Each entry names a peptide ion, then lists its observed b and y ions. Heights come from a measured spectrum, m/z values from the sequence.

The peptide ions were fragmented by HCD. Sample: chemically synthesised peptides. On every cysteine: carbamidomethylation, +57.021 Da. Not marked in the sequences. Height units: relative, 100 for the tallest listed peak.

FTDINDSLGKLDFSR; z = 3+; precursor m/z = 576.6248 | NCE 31
175.119	5	y1
249.123	21	b2
262.151	4	y2
364.150	12	b3
383.216	2	y6^2
409.219	26	y3
411.727	5	y7^2
468.269	3	y8^2
477.234	1	b4
511.785	18	y9^2
524.246	18	y4
569.299	11	y10^2
626.320	57	y11^2
637.330	31	y5
682.862	41	y12^2
706.304	1	b6
740.376	100	y13^2
765.425	10	y6
790.899	57	y14^2
822.447	50	y7
935.531	16	y8
1022.563	16	y9
1137.590	11	y10
1251.633	13	y11

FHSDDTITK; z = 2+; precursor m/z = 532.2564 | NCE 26
147.113	14	y1
248.160	17	y2
285.135	65	b2
361.245	2	y3
372.167	13	b3
458.722	74	y8^2
462.292	8	y4
487.194	2	b4
577.319	6	y5
602.221	6	b5
692.346	15	y6
703.268	2	b6
779.378	100	y7
816.352	8	b7
916.437	6	y8
917.400	8	b8

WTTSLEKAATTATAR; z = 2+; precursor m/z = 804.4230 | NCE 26
175.119	10	y1
288.134	15	b2
347.204	4	y3
389.182	39	b3
476.214	4	b4
519.289	10	y5
545.282	4	b10^2
566.820	4	y11^2
589.298	13	b5
610.336	21	y12^2
620.336	24	y6
660.859	94	y13^2
691.373	49	y7
711.383	36	y14^2
718.341	19	b6
762.410	100	y8
846.436	17	b7
890.505	67	y9
917.473	28	b8
988.510	18	b9
1019.548	72	y10
1132.632	18	y11
1219.664	14	y12
1320.712	17	y13

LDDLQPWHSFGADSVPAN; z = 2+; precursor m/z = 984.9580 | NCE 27
133.061	1	y1
204.098	4	y2
229.118	1	b2
301.151	100	y3
344.145	7	b3
400.219	2	y4
457.229	3	b4
585.288	4	b5
620.293	1	b10^2
648.804	1	b11^2
682.341	1	b6
684.323	1	b12^2
741.836	2	b13^2
785.352	3	b14^2
834.886	1	b15^2
868.420	1	b7
883.413	1	b16^2
1005.479	3	b8
1092.511	2	b9
1101.496	1	y11
1239.579	2	b10
1296.601	1	b11
1367.638	3	b12
1384.628	3	y13
1482.665	3	b13
1569.697	4	b14
1668.765	20	b15